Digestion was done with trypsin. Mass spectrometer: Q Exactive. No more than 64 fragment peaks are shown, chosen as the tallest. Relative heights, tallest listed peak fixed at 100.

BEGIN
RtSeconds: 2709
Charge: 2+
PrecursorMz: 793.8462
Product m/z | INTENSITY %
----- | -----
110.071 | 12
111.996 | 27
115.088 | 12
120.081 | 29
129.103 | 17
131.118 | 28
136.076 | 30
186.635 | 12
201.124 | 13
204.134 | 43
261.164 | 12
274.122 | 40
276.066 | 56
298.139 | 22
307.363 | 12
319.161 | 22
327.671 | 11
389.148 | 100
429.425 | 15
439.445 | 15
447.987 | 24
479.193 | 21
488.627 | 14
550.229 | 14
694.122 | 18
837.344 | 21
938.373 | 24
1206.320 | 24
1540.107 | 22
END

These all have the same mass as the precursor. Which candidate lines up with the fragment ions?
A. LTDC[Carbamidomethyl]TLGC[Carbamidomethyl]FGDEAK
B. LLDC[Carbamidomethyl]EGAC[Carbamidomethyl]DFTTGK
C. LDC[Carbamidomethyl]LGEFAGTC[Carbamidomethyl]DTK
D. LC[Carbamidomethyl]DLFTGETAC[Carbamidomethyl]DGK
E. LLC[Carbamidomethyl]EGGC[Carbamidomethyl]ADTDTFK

The peptide is LC[Carbamidomethyl]DLFTGETAC[Carbamidomethyl]DGK (D). Matched ions (b and y): 0 for A, 1 for B, 1 for C, 7 for D and 0 for E.

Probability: 99%
Peak identities: y2+ at 204.13; y3+ at 319.16; y4+ at 479.19; y5+ at 550.23; y8+ at 837.34; b2+ at 274.12; b3+ at 389.15; y1-H2O+ at 129.10; int C[Carbamidomethyl]D at 276.07; imm. F at 120.08